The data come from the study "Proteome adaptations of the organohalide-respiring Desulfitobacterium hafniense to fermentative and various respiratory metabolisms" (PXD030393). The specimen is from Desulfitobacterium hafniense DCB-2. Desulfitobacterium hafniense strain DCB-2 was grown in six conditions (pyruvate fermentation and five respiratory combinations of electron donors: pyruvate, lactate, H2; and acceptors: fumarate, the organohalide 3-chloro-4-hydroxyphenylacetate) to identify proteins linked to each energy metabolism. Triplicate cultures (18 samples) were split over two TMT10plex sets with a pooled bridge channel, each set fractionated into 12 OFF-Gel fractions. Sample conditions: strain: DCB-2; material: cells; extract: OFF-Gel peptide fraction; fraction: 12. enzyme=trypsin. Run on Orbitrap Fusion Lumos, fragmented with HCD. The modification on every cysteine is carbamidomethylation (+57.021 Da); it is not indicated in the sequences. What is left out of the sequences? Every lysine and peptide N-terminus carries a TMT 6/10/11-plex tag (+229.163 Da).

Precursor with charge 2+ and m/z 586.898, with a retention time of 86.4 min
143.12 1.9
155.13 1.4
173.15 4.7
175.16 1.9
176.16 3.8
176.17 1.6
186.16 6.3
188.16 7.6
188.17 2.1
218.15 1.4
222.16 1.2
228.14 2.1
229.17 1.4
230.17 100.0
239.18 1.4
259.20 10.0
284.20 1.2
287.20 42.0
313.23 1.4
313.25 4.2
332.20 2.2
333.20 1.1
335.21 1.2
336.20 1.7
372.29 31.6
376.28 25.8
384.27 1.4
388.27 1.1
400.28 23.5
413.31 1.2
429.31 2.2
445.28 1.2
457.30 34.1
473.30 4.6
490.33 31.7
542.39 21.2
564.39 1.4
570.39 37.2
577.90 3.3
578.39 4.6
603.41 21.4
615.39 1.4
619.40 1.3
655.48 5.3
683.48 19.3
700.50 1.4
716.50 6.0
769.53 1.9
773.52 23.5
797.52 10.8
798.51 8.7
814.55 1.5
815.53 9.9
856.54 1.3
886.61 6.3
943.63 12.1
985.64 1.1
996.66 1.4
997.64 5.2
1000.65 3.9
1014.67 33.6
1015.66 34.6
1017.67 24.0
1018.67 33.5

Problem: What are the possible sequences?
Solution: GIGLLNK
Conf.: confident, 99%

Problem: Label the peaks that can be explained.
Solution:
int. LN: 228.14
tag ion: 230.17
a1: 259.20
int. IGL: 284.20
b1: 287.20
a2: 372.29
y1: 376.28
b2: 400.28
a3: 429.31
b3: 457.30
y2-NH3: 473.30
y2: 490.33
a4: 542.39
b4: 570.39
parent-H2O++: 577.90
parent-NH3++: 578.39
y3: 603.41
a5: 655.48
b5: 683.48
y4: 716.50
a6: 769.53
y5: 773.52
b6: 797.52
y6: 886.61